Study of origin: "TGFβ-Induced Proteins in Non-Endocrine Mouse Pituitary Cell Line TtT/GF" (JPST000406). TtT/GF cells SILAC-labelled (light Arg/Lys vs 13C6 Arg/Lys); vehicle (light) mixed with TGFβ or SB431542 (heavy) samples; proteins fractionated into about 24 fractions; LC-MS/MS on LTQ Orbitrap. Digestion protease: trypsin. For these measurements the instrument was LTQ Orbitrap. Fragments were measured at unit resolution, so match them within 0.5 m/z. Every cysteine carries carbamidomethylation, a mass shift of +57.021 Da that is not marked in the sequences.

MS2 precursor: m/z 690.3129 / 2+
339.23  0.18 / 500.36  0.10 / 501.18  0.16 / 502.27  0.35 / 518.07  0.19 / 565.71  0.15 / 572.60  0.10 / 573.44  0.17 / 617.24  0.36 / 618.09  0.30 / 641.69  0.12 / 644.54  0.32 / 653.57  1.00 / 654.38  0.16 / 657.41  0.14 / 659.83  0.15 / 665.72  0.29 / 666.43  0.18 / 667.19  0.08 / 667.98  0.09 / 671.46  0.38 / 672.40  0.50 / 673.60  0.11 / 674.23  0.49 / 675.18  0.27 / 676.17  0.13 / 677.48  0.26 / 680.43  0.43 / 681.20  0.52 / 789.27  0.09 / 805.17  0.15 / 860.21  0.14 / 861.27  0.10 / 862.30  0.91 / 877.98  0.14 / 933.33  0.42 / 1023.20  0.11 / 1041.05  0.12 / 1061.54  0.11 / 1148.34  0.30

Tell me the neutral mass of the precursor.
M = (m/z − 1.00728) × 2 = 1378.611 Da.

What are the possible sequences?
CASQAGMTAYGTR[Label:13C(6)]
ID confidence: 0.99

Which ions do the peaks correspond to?
y3 339.23 | b5-17 501.18 | y4 502.27 | b5 518.07 | y5 573.44 | y6 674.23 | y6 13C 675.18 | precursor-18^2 681.20 | b8-18 789.27 | y7 805.17 | b9-18 860.21 | b9-18 13C 861.27 | y8 862.30 | y9 933.33 | b10-18 1023.20 | y10 1061.54 | y11 1148.34

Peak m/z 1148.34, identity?
For m/z 1148.34, the assignment is y11: the last 11 residues (SQAGMTAYGTR), charge 1+.

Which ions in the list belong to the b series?
b5.